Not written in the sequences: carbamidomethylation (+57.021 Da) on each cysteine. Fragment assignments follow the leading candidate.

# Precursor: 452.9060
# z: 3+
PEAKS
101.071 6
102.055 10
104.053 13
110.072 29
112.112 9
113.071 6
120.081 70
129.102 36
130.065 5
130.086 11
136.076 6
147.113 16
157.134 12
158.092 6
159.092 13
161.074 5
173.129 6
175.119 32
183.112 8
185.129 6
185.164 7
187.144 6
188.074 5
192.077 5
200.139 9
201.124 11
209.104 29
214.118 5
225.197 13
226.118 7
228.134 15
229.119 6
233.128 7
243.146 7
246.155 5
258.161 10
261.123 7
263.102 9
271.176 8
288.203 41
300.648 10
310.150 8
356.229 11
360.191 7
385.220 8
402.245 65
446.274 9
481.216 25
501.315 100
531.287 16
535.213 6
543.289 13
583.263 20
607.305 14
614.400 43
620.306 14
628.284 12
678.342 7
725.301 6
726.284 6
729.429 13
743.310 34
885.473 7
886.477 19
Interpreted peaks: 110.072 [imm. H], 120.081 [imm. F], 158.092 [y_1-NH3], 175.119 [y_1], 200.139 [internal NL-CO], 201.124 [internal DI-CO], 209.104 [b_2], 214.118 [internal VN], 228.134 [internal NL], 229.119 [internal DI], 263.102 [internal FD], 271.176 [y_2-NH3], 288.203 [y_2], 310.150 [b_3], 385.220 [y_3-NH3], 402.245 [y_3], 481.216 [b_5], 501.315 [y_4], 614.400 [y_5], 628.284 [b_6], 725.301 [b_7-H2O], 726.284 [b_7-NH3], 729.429 [y_6], 743.310 [b_7]
Proposed peptide: AHTGNFDIVNLR
Match confidence: 99%
Lower-ranked matches: none found
Chemical formula: C59H93N19O18
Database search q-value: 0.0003
Organism: Nematostella vectensis
Measured neutral mass: 1355.696 Da
Stretches of unproven order: A1-H2, G4-N5

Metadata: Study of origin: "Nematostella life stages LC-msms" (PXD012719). Sample: Nematostella vectensis. Enzyme used for proteolysis: trypsin. Tandem mass spectra were obtained on Q Exactive. Note that fragments of known charge are reported as if singly charged.